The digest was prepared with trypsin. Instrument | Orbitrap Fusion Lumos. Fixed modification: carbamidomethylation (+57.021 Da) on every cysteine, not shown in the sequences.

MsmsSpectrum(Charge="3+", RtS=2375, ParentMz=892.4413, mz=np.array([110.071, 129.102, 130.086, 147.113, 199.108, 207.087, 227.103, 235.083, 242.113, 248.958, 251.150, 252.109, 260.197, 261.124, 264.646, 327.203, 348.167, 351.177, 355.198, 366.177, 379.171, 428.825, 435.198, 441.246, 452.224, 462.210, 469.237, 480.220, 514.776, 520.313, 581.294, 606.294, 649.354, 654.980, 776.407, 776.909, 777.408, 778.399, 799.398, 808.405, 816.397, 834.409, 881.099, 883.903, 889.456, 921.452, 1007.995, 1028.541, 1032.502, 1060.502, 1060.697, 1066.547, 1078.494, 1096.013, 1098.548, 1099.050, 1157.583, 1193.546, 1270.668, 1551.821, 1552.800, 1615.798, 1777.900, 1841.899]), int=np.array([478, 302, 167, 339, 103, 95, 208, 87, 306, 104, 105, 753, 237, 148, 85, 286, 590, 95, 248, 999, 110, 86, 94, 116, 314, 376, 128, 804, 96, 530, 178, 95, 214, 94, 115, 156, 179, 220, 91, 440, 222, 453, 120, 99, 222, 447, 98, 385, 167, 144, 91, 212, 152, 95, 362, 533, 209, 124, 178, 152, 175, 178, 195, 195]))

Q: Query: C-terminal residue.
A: K, that is, lysine.

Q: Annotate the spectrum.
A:
110.071: H immonium
129.102: y1-H2O+
130.086: y1-NH3+
147.113: y1+
199.108: PT internal
227.103: PE internal
242.113: PSG internal
251.150: HI internal
252.109: HN internal
260.197: y2+
261.124: PY internal
348.167: b3-H2O+
351.177: VHN internal
355.198: PSGL internal
366.177: b3+
452.224: a4+
462.210: b4-H2O+
480.220: b4+
514.776: y8++
520.313: y4+
581.294: PSGLPE internal
649.354: y5+
776.407: y13-CH4SO++
776.909: y13-CH4SO++ 13C
777.408: y13-CH4SO++ 13C2
778.399: y6+
799.398: y13-H2O++
808.405: y13++
816.397: b8-H2O+
834.409: b8+
889.456: y15-CH4SO++
921.452: y15++
1028.541: y8+
1060.502: b10+
1066.547: y19-CH4SO++
1078.494: b19++
1098.548: y19++
1099.050: y19++ 13C
1157.583: y9+
1270.668: y10+
1615.798: y13+
1777.900: y15-CH4SO+
1841.899: y15+

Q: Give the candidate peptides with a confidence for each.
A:
1) EVHNPSGLPEPTM(ox)IEHIEEPYIK 0.99